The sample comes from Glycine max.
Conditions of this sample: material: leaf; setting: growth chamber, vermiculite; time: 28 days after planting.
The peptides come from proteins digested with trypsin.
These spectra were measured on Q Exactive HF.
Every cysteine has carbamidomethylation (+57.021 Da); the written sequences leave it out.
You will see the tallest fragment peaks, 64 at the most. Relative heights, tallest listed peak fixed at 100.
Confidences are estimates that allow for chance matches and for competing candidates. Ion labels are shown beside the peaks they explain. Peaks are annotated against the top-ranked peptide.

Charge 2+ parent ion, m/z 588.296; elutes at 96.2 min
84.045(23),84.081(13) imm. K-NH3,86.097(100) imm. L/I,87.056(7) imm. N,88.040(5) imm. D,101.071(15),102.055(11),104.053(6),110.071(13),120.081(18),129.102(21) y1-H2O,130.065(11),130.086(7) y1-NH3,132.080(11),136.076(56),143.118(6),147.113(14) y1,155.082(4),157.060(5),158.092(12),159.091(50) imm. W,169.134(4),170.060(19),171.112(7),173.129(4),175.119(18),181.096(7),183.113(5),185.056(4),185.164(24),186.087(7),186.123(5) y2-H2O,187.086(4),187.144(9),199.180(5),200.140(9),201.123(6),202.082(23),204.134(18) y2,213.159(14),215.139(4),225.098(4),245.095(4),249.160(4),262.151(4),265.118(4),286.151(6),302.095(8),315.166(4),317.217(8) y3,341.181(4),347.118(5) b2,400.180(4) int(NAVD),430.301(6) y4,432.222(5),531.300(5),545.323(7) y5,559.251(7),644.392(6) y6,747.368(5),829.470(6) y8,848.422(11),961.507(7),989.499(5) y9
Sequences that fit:
  WCNAVDLLGK	confident
Elemental formula: C52H82N14O15S; Calculated mass: 1174.5805 Da; Matched intensity: 39%; Backbone bonds with an ion: 8 of 9